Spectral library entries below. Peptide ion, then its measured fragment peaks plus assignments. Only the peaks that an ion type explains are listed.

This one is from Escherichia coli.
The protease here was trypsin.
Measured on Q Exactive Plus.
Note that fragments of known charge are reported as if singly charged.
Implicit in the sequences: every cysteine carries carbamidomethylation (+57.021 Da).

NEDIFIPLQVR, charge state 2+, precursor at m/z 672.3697
120.081	129 Imm-F;
216.098	84 a2;
244.092	420 b2;
359.119	537 b3;
612.383	999 y5;
725.466	374 y6;
872.535	936 y7;
1100.643	228 y9
How sure: 99%

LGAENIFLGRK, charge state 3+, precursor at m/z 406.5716
120.081	778 Imm-F;
129.065	87 GA internal;
129.102	53 y1-H2O;
130.087	45 y1-NH3;
171.113	43 b2;
360.235	296 y3;
468.209	57 b5-NH3;
473.320	351 y4;
544.306	77 y10-NH3++;
620.384	520 y5;
847.508	61 y7;
1104.618	999 y10
How sure: 99%